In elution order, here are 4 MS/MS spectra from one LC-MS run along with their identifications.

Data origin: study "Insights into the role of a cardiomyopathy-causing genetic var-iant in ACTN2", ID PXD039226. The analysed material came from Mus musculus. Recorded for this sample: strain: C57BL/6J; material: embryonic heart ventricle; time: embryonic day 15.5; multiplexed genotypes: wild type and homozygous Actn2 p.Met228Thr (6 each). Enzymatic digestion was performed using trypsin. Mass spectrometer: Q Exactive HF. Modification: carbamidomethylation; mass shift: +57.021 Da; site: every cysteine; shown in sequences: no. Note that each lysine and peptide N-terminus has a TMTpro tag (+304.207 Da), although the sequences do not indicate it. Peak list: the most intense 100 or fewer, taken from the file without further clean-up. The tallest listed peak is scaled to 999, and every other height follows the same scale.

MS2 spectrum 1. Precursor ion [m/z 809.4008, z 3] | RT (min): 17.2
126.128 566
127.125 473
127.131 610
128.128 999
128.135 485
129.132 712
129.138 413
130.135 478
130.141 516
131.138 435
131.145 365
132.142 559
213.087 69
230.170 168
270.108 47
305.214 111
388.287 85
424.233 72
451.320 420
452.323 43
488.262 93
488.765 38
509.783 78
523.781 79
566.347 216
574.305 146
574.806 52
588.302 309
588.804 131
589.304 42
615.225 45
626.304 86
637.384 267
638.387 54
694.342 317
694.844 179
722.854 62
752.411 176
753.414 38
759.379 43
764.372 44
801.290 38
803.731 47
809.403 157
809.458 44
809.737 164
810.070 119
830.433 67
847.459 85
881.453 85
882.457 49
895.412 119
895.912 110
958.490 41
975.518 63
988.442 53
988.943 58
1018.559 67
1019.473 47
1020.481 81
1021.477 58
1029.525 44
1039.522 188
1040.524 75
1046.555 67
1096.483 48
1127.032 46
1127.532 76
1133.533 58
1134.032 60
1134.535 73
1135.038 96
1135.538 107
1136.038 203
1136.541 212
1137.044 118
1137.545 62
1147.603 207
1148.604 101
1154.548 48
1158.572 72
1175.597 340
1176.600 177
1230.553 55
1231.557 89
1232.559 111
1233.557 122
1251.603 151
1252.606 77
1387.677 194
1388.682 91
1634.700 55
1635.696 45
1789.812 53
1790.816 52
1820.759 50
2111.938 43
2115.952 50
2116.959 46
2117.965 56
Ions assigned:
  451.32 y1 +K
  566.35 y2 +D
  637.38 y3 +A
  752.41 y4 +D
  881.45 y5 +E
  1039.52 y7 +GT
  1154.55 y8 +D
  1251.60 y9 +P
  626.30 y9^2
  847.46 b4
  424.23 b4^2
  975.52 b5 +Q
  488.26 b5^2
  1046.56 b6 +A
  523.78 b6^2
  1175.60 b7 +E
  588.30 b7^2
  1387.68 b9 +PD
  694.34 b9^2
  722.85 b10^2 +G
  1789.81 b13 +TED
  895.41 b13^2
  988.44 b15^2 +AD
  830.43 b4-17
  958.49 b5-17
  1029.53 b6-17
  1158.57 b7-17
  764.37 b11-18^2
  1018.56 a6
  1147.60 a7
  803.73 precursor-17^3
  809.40 precursor^3
  213.09 internal PD
  270.11 internal PDG
  615.23 internal PDGTED
  305.21 tag ion
  126.13 reporter ion
  127.13 reporter ion
  127.13 reporter ion
  128.13 reporter ion
  128.14 reporter ion
  129.13 reporter ion
  129.14 reporter ion
  130.14 reporter ion
  130.14 reporter ion
  131.14 reporter ion
  131.15 reporter ion
  132.14 reporter ion
  452.32 y1 13C
  488.77 b5^2 13C
  588.80 b7^2 13C
  589.30 b7^2 13C2
  638.39 y3 13C
  694.84 b9^2 13C
  753.41 y4 13C
  809.74 precursor^3 13C
  810.07 precursor^3 13C2
  882.46 y5 13C
  895.91 b13^2 13C
  988.94 b15^2 13C
  1040.52 y7 13C
  1148.60 a7 13C
  1176.60 b7 13C
  1252.61 y9 13C
  1388.68 b9 13C
  1790.82 b13 13C
Sequences that fit:
#1 QREEQAEPDGTEDADK - secure
Formula: C87[13C]14H162N24[15N]4O40
Bonds covered: 12 of 15
Stretches of unproven order: Q1-E4

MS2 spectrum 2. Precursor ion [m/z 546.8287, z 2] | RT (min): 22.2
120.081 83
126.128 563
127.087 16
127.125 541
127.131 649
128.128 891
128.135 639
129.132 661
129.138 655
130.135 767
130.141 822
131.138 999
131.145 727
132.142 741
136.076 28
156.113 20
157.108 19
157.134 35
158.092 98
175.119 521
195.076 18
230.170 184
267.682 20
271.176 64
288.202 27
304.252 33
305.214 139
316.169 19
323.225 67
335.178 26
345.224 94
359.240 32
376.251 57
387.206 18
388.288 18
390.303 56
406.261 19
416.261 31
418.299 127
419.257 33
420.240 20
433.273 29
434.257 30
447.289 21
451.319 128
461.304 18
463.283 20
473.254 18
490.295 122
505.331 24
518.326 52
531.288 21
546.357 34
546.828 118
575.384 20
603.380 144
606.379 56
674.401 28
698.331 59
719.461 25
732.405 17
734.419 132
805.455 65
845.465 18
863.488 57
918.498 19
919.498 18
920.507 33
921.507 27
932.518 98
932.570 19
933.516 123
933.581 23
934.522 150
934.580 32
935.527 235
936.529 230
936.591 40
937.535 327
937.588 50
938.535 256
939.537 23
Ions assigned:
  175.12 y1 +R
  288.20 y2 +I
  359.24 y3 +A
  674.40 y6 +AIM
  419.26 b1 +N
  490.30 b2 +A
  603.38 b3 +I
  734.42 b4 +M
  805.46 b5 +A
  157.11 y1-18
  158.09 y1-17
  271.18 y2-17
  473.25 y4-17
  575.38 a3
  546.83 precursor^2
  316.17 internal AIM
  387.21 internal AIMA
  305.21 tag ion
  126.13 reporter ion
  127.13 reporter ion
  127.13 reporter ion
  128.13 reporter ion
  128.14 reporter ion
  129.13 reporter ion
  129.14 reporter ion
  130.14 reporter ion
  130.14 reporter ion
  131.14 reporter ion
  131.15 reporter ion
  132.14 reporter ion
Sequences that fit:
#1 NAIMAIR - secure
Formula: C41[13C]7H86N12[15N]2O12S
Bonds covered: 6 of 6
Stretches of unproven order: none

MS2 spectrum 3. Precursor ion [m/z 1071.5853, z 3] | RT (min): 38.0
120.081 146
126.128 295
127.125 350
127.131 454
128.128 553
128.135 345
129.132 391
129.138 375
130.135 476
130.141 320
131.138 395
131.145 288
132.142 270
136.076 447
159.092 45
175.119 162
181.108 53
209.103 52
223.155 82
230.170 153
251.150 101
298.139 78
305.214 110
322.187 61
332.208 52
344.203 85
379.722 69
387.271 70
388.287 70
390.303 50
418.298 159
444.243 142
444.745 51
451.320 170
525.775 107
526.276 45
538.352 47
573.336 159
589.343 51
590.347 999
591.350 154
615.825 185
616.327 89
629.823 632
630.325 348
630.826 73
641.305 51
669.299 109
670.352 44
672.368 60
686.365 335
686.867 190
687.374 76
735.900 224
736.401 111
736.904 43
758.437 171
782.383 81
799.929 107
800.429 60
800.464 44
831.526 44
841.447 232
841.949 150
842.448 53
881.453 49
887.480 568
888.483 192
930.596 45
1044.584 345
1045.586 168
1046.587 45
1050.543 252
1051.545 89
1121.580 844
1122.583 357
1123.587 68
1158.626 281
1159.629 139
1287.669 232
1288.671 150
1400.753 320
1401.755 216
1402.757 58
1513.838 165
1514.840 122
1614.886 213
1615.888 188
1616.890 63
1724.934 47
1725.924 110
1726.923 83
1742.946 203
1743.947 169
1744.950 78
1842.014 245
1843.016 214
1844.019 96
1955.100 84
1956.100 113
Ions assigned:
  175.12 y1 +R
  387.27 y3 +VI
  573.34 y5 +GE
  800.46 y7 +LN
  1044.58 y9 +PF
  1158.63 y10 +N
  1287.67 y11 +E
  1400.75 y12 +I
  1513.84 y13 +I
  1614.89 y14 +T
  1742.95 y15 +Q
  1842.01 y16 +V
  1955.10 y17 +L
  418.30 b1 +L
  590.35 b3 +GD
  758.44 b5 +PA
  887.48 b6 +E
  1050.54 b7 +Y
  1121.58 b8 +A
  629.82 b9^2 +H
  686.37 b10^2 +L
  735.90 b11^2 +V
  799.93 b12^2 +Q
  670.35 y6-17
  1724.93 y15-18
  1725.92 y15-17
  841.45 b13-18^2
  390.30 a1
  181.11 internal AH-28
  209.10 internal AH
  223.16 internal HL-28
  251.15 internal HL
  298.14 internal PAE
  322.19 internal AHL
  669.30 internal PAEYAH
  120.08 imm(F)
  136.08 imm(Y)
  305.21 tag ion
  126.13 reporter ion
  127.13 reporter ion
  127.13 reporter ion
  128.13 reporter ion
  128.14 reporter ion
  129.13 reporter ion
  129.14 reporter ion
  130.14 reporter ion
  130.14 reporter ion
  131.14 reporter ion
  131.15 reporter ion
  132.14 reporter ion
  591.35 b3 13C
  630.33 b9^2 13C
  630.83 b9^2 13C2
  686.87 b10^2 13C
  687.37 b10^2 13C2
  736.40 b11^2 13C
  736.90 b11^2 13C2
  800.43 b12^2 13C
  841.95 b13-18^2 13C
  842.45 b13-18^2 13C2
  888.48 b6 13C
  1045.59 y9 13C
  1046.59 y9 13C2
  1051.55 b7 13C
  1122.58 b8 13C
  1123.59 b8 13C2
  1159.63 y10 13C
  1288.67 y11 13C
  1401.76 y12 13C
  1402.76 y12 13C2
  1514.84 y13 13C
  1615.89 y14 13C
  1616.89 y14 13C2
  1726.92 y15-17 13C
  1743.95 y15 13C
  1744.95 y15 13C2
  1843.02 y16 13C
  1844.02 y16 13C2
  1956.10 y17 13C
Sequences that fit:
#1 LGDPAEYAHLVQTIIENPFLNGEVIR - probable
Formula: C140[13C]7H231N35[15N]2O43
Bonds covered: 19 of 25
Stretches of unproven order: G2-D3, P4-A5, P18-F19, L20-N21, G22-E23, V24-I25

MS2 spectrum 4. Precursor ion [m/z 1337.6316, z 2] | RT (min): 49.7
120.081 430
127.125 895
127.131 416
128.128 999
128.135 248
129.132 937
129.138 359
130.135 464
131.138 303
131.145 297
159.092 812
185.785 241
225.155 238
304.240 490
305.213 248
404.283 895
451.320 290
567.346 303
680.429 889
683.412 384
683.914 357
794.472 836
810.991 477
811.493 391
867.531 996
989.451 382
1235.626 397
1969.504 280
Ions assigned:
  404.28 b1 +V
  567.35 b2 +Y
  680.43 b3 +I
  794.47 b4 +N
  1235.63 b7 +YYD
  120.08 imm(F)
  159.09 imm(W)
  305.21 tag ion
  127.13 reporter ion
  127.13 reporter ion
  128.13 reporter ion
  128.14 reporter ion
  129.13 reporter ion
  129.14 reporter ion
  130.14 reporter ion
  131.14 reporter ion
  131.15 reporter ion
Sequences that fit:
#1 VYINYYDMNAANVGWNGSTFA - probable
Formula: C116[13C]7H173N27[15N]2O36S
Bonds covered: 5 of 20
Stretches of unproven order: Y5-D7, M8-A21